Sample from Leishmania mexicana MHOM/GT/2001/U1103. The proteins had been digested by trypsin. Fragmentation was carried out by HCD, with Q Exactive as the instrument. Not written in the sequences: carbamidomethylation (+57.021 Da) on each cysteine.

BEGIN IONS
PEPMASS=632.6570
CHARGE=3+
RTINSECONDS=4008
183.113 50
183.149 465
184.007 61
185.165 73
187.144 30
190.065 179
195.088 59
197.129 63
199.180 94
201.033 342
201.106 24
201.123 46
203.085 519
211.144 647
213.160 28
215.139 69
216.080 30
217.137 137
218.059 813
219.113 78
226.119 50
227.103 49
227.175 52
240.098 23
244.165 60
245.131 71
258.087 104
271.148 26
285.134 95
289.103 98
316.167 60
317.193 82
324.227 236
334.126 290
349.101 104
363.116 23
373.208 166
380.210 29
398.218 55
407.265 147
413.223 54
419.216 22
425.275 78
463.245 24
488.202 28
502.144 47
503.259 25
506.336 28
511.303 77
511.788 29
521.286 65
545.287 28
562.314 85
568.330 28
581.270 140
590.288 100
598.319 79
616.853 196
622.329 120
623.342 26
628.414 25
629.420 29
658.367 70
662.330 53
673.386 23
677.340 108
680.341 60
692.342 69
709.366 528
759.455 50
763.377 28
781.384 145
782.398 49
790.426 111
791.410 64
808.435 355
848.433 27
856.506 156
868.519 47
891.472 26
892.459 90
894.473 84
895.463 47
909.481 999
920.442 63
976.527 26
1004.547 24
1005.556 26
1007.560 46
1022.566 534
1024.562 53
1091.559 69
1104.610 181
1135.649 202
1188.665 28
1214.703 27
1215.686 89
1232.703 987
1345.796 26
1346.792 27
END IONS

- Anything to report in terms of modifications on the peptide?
  No, nothing to report.

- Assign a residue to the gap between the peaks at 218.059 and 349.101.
  The peaks are 131.042 apart, matching methionine (M) with residue mass 131.040.

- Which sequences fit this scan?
  #1 GCMAMLPLITVSTSMRK | 0.99

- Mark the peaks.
  909.481 [y8], 1232.703 [y11], 218.059 [b2], 211.144 [internal LP], 1022.566 [y9], 709.366 [y6], 203.085 [internal MA], 183.149 [internal LP-CO], 808.435 [y7], 334.126 [internal MAM], 324.227 [internal LPL], 1135.649 [y10], 616.853 [y11^2], 190.065 [a2], 217.137 [internal ML-CO], 622.329 [y5], 790.426 [y7-H2O], 349.101 [b3], 199.180 [internal LI-CO], 892.459 [y8-NH3], 1215.686 [y11-NH3], 425.275 [internal PLIT], 245.131 [internal ML], 215.139 [internal IT], 692.342 [y6-NH3], 521.286 [y4], 791.410 [y7-NH3], 197.129 [internal IT-H2O], 316.167 [internal AML], 413.223 [internal AMLP], 227.175 [internal LI], 183.113 [internal TV-H2O], 201.123 [internal TV], 187.144 [internal IT-CO], 511.788 [y9^2], 568.330 [y10^2], 1214.703 [y11-H2O], 1346.792 [y12 13C], 891.472 [y8-H2O], 1345.796 [y12], 1005.556 [y9-H2O 13C], 1004.547 [y9-H2O], 363.116 [internal CMA]

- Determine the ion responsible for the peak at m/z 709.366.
  You are looking at y6 at m/z 709.366, which corresponds to the last 6 residues (STSMRK), charge 1+.